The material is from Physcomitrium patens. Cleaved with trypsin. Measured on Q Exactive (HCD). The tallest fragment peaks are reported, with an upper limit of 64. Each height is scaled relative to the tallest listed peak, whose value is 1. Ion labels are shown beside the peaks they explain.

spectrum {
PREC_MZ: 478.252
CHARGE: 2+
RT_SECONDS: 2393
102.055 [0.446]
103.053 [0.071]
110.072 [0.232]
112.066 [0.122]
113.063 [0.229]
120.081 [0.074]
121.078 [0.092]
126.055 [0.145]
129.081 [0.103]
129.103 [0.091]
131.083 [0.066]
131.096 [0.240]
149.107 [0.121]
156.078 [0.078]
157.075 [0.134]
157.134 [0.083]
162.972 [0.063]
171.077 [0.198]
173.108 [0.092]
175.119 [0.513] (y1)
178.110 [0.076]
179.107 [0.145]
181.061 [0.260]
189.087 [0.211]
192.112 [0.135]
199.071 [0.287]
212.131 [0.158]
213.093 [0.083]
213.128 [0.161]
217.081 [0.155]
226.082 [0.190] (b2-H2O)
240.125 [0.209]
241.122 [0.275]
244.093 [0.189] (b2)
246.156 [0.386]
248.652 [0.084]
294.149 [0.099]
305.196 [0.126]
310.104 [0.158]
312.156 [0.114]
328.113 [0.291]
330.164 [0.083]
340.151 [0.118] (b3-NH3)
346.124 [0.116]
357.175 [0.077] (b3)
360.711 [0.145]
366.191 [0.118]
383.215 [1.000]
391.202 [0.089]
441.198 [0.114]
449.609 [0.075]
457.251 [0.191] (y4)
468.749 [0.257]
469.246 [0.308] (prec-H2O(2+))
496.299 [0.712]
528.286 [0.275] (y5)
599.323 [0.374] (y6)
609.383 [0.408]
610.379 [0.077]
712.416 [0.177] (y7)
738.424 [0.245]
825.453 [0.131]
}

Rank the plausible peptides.
QDIAAGQPR
Reliability: 90%
Looks chimeric with: ESELIHAR (2+), giving 217.081 = b2, 246.156 = y2, 346.124 = b3, 383.215 = y3, 496.299 = y4, 609.383 = y5, 738.424 = y6, 825.453 = y7